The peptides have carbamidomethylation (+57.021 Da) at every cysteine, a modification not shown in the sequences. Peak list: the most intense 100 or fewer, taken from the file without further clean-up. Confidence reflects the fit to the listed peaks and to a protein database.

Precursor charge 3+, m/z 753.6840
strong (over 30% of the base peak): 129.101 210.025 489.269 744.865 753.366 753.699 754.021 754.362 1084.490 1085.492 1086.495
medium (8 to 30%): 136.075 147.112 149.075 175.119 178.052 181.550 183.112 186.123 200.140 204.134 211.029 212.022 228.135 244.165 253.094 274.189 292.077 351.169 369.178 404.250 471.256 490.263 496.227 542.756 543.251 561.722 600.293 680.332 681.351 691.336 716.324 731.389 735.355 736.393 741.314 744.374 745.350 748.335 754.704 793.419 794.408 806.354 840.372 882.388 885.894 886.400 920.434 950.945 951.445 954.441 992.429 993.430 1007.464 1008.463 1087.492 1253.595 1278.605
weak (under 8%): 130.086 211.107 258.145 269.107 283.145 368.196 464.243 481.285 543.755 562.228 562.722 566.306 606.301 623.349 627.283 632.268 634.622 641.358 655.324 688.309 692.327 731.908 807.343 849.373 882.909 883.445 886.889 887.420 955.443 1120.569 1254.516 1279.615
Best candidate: LNMHMNVQNGKWDSDPSGTK
How sure: 99%
Other possibilities: none found
Precursor mass error: +4.1 ppm; Neutral mass: 2258.030 Da; Order taken from the database: L1-N2, Q8-K11, S14-D15, P16-T19
Explained peaks: y1-H2O 129.101, y1-NH3 130.086, y1 147.112, a2 200.140, b2-NH3 211.107, b2 228.135, y5-H2O 471.256, y5 489.269, b4 496.227, b5 627.283, y7 691.336, b6 741.314, y8 806.354, b7 840.372, y16++ 882.388, b15++ 885.894, b15++ M+1 886.400, y17++ 950.945, y17++ M+1 951.445, y9 992.429, y9 M+1 993.430, y18-H2O++ 1007.464

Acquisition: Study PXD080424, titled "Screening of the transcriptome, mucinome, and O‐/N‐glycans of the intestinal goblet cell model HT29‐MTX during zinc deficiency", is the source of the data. The specimen is from Homo sapiens. The digesting enzyme was trypsin. MS instrument: Orbitrap Eclipse | fragmentation: HCD.